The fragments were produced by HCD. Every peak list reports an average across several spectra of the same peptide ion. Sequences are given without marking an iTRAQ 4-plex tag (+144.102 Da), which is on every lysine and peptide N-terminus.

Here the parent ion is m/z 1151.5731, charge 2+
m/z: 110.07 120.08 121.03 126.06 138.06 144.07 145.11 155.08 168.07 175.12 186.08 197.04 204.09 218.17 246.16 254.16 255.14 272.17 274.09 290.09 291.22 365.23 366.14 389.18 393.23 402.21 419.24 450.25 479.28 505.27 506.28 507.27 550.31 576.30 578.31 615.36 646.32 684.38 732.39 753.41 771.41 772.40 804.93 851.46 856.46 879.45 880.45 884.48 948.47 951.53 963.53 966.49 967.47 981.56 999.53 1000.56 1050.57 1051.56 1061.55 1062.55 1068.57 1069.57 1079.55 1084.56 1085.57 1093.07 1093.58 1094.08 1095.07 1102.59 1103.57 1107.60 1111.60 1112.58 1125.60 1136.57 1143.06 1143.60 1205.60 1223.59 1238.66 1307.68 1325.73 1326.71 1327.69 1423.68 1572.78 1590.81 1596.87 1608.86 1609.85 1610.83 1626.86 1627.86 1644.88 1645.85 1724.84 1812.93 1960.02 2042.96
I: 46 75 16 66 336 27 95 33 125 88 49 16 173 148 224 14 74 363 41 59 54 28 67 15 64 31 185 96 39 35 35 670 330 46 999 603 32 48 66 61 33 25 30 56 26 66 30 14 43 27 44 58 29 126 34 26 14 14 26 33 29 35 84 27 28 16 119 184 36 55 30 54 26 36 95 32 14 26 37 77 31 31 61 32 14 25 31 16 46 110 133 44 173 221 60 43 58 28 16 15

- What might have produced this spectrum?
  TFGGAPGFSLGSPLSS[Phospho]PVFPR
ID confidence: 90%
Runners-up: TFGGAPGFSLGS[Phospho]PLSSPVFPR 5%

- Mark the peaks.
  120.08,imm F
145.11,tag ion
155.08,internal PG
175.12,y1
218.17,a1
246.16,b1
254.16,y2-H2O
255.14,y2-NH3
272.17,y2
365.23,a2
389.18,internal PGFS
393.23,b2
402.21,y3-NH3
419.24,y3
450.25,b3
479.28,a4
507.27,b4
550.31,a5
578.31,b5
615.36,y5
684.38,y6-H3PO4
732.39,b7
771.41,y7-H3PO4
851.46,a8
879.45,b8
880.45,b8 isotope
884.48,y8-H3PO4
948.47,b9-H2O
966.49,b9
981.56,y9-H3PO4
1051.56,a10
1061.55,b10-H2O
1062.55,b10-H2O isotope
1068.57,y10-H3PO4
1069.57,y10-H3PO4 isotope
1079.55,b10
1102.59,prec-H3PO4^2+
1125.60,y11-H3PO4
1136.57,b11
1143.06,prec-NH3^2+
1205.60,b12-H2O
1223.59,b12
1238.66,y12-H3PO4
1325.73,y13-H3PO4
1423.68,y13
1626.86,y16-H3PO4
1627.86,y16-H3PO4 isotope
1724.84,y16